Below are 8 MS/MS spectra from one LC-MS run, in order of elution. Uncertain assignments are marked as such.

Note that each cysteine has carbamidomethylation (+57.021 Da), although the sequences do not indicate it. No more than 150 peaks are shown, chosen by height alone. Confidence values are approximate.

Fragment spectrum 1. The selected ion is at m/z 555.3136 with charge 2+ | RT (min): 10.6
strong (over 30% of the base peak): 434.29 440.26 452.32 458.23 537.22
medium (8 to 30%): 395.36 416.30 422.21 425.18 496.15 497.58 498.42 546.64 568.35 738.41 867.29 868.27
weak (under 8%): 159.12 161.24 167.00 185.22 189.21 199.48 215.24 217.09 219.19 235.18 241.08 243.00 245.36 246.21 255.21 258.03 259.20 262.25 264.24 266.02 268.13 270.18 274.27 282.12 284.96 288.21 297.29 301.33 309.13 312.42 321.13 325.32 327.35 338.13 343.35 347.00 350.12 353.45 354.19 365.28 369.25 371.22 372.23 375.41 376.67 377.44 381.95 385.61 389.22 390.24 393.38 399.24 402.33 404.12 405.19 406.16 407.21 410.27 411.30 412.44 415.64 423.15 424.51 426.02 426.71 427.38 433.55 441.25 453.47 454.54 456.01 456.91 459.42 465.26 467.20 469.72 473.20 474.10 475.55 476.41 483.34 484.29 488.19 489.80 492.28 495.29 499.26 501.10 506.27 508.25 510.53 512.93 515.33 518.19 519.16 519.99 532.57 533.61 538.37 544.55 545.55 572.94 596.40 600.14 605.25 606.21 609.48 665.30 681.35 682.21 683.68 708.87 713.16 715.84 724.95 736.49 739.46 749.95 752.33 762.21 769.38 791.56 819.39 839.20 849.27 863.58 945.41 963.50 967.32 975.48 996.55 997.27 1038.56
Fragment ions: no assignments
Candidates, best first: unassigned

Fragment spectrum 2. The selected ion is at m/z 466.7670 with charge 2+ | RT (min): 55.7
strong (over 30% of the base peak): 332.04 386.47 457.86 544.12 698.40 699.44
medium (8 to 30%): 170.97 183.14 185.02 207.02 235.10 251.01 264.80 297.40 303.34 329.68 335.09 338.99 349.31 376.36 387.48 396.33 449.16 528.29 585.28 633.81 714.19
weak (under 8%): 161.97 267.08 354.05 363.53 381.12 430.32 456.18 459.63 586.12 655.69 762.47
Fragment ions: no assignments
Candidates, best first: no reliable match

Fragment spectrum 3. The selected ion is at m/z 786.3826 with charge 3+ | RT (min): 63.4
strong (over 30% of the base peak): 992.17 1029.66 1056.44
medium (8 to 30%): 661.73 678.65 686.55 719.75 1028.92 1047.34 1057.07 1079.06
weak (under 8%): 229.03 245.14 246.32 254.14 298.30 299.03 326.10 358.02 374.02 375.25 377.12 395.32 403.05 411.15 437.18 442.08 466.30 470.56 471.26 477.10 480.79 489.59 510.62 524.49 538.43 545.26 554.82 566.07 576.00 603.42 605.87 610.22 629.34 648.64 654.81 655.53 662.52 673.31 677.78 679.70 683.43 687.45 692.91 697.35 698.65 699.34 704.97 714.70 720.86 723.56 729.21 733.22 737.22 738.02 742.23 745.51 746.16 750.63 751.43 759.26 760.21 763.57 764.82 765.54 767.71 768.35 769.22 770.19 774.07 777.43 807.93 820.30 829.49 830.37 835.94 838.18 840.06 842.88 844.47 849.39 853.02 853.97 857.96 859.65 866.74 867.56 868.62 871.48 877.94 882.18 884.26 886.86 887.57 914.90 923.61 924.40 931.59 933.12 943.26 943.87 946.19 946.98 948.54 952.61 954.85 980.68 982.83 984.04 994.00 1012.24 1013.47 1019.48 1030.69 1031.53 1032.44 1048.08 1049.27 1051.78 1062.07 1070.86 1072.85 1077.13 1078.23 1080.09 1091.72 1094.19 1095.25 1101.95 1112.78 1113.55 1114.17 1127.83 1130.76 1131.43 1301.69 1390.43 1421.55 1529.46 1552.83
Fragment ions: no assignments
Candidates, best first: unknown

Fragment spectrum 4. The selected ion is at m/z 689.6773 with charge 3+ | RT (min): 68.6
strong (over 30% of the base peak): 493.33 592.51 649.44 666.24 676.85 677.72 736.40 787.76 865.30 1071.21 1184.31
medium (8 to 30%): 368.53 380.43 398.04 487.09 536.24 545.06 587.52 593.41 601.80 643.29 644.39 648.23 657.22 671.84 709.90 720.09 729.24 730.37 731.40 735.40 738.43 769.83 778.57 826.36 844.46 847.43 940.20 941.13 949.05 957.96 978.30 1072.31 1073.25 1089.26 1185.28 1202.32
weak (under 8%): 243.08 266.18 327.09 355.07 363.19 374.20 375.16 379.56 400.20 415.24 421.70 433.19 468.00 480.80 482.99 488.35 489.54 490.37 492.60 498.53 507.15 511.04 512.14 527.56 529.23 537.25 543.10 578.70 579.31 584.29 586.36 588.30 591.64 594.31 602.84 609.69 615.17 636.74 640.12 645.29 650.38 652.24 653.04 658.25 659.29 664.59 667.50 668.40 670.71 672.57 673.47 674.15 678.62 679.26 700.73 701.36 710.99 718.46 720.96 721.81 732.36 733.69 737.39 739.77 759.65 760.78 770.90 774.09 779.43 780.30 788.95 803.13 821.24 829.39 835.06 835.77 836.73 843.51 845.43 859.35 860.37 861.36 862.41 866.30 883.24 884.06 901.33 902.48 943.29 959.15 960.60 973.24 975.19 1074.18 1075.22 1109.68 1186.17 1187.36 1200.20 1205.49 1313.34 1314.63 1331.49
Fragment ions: no assignments
Candidates, best first: no reliable match

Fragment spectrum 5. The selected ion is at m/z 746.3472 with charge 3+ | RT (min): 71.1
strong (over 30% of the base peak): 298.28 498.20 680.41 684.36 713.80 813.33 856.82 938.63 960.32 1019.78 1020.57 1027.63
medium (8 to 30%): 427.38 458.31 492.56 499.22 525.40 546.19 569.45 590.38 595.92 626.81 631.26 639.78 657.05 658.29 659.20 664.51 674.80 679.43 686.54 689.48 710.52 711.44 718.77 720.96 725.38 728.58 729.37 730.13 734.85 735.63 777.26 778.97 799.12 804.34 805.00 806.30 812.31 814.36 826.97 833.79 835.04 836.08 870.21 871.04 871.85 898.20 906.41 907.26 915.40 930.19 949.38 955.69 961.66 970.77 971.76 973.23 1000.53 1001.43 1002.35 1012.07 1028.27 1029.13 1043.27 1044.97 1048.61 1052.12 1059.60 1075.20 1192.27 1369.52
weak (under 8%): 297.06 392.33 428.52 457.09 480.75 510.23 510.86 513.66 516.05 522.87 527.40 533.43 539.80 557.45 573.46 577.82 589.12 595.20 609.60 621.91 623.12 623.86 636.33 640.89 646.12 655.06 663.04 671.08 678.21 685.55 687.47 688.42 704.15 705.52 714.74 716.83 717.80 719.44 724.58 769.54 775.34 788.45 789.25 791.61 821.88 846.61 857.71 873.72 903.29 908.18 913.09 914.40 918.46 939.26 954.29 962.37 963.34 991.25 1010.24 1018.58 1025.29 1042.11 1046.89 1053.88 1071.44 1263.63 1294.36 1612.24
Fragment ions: no assignments
Candidates, best first: not identified

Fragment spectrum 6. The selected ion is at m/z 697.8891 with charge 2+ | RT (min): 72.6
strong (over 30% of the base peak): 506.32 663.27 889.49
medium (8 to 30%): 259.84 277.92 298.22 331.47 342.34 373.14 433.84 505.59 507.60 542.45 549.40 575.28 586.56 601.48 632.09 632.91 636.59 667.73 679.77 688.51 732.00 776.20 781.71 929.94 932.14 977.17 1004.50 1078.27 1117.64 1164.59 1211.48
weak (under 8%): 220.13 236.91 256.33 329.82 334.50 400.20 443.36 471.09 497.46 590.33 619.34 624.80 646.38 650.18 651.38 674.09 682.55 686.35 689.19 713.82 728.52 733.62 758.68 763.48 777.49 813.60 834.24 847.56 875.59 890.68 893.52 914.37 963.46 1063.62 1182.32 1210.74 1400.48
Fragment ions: no assignments
Candidates, best first: no peptide assigned

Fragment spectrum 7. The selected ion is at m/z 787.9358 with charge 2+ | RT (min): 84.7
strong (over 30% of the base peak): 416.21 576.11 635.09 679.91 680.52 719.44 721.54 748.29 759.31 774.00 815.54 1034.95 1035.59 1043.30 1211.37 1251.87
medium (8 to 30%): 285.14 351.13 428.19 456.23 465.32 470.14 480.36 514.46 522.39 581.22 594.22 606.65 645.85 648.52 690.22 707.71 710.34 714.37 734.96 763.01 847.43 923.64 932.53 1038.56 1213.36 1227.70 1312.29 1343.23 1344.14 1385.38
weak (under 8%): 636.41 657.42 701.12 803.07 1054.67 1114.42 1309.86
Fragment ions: no assignments
Candidates, best first: unidentified

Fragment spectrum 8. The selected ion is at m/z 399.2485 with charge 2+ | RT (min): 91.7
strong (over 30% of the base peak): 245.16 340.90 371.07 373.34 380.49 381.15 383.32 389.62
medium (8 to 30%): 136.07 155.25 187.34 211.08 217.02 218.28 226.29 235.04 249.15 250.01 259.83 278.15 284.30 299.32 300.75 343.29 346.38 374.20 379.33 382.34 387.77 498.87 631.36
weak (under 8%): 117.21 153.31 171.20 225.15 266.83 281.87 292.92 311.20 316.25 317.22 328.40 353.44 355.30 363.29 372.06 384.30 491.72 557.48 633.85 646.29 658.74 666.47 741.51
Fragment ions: no assignments
Candidates, best first: unassigned

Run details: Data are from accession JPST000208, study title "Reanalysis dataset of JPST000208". The analysed material came from Homo sapiens. Recorded for this sample: material: cultured cells; health: colorectal cancer; mixed cell lines: SW480 (non-metastatic) and SW620 (metastatic). Digestion enzyme: trypsin. Acquisition instrument: LTQ Orbitrap Velos. Low-resolution MS/MS; allow 0.5 m/z on fragment masses.